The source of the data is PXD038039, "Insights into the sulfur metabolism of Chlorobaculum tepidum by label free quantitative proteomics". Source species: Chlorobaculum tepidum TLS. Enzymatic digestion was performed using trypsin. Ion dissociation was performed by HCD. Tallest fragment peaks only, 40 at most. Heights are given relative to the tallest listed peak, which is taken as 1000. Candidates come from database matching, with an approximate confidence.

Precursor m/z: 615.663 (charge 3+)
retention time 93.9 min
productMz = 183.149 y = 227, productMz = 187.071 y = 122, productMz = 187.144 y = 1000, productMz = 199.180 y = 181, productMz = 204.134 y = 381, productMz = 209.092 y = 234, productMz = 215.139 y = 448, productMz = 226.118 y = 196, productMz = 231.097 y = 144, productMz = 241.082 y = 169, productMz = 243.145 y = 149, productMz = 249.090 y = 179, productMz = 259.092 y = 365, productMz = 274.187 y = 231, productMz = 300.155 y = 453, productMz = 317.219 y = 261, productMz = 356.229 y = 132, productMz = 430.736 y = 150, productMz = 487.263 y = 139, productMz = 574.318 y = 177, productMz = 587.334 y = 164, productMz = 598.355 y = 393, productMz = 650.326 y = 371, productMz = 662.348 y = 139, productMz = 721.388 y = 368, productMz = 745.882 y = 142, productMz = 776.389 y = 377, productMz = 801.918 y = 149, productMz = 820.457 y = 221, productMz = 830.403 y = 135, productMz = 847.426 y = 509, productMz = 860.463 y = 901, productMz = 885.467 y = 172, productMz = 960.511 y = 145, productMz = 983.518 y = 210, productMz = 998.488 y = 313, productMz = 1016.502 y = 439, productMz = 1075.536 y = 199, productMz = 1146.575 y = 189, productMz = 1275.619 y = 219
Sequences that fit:
#1 NKLTIEADIANETKER - secure
Backbone bonds with an ion: 9 of 15
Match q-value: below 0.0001
Protein's organism: Chlorobaculum tepidum
Observed mass: 1843.967 Da
Labelled peaks: 226.118: b2-NH3, 243.145: b2, 300.155: ADI internal, 356.229: b3, 662.348: y5, 776.389: y6, 801.918: y14²⁺, 830.403: y7-NH3, 847.426: y7, 885.467: b8, 960.511: y8, 1075.536: y9, 1146.575: y10, 1275.619: y11